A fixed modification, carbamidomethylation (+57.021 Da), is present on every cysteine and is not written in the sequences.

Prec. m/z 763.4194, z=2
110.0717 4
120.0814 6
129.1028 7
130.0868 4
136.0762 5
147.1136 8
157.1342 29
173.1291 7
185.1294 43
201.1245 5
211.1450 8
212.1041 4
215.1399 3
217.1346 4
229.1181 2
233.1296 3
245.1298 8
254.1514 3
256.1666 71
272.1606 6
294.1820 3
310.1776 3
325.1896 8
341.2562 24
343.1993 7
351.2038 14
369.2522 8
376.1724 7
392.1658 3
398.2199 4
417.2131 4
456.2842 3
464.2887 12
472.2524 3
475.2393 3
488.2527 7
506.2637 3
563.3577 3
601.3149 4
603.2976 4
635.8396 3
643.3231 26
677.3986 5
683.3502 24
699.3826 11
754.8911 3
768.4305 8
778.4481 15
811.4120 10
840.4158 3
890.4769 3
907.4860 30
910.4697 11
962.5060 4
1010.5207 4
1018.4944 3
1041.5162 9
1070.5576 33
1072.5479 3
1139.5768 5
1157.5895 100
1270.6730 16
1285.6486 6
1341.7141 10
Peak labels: 1157.5895 y10 | 256.1666 b3 | 185.1294 b2 | 1070.5576 y9 | 907.4860 y8 | 157.1342 a2 | 341.2562 a4 | 1270.6730 y11 | 778.4481 y7 | 351.2038 y3 | 464.2887 y4 | 1341.7141 y12 | 369.2522 b4 | 147.1136 y1 | 129.1028 y1-H2O | 343.1993 int. AAIS | 173.1291 int. IS-CO | 120.0814 immonium F | 272.1606 int. AIS | 136.0762 immonium Y | 677.3986 y6 | 1139.5768 y10-H2O | 201.1245 int. IS | 130.0868 y1-NH3 | 563.3577 y5 | 635.8396 y11^2+ | 456.2842 b5 | 254.1514 int. AIS-H2O | 294.1820 y2
Ranking:
  LAAISYETNVLGFK 99%
PTMs: none; Chemical formula: C71H112N16O21; Calculated monoisotopic mass: 1524.8188 Da; Error: +3.6 ppm; Neutral mass: 1524.824 Da

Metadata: Taxon: Homo sapiens. Frag. method: HCD.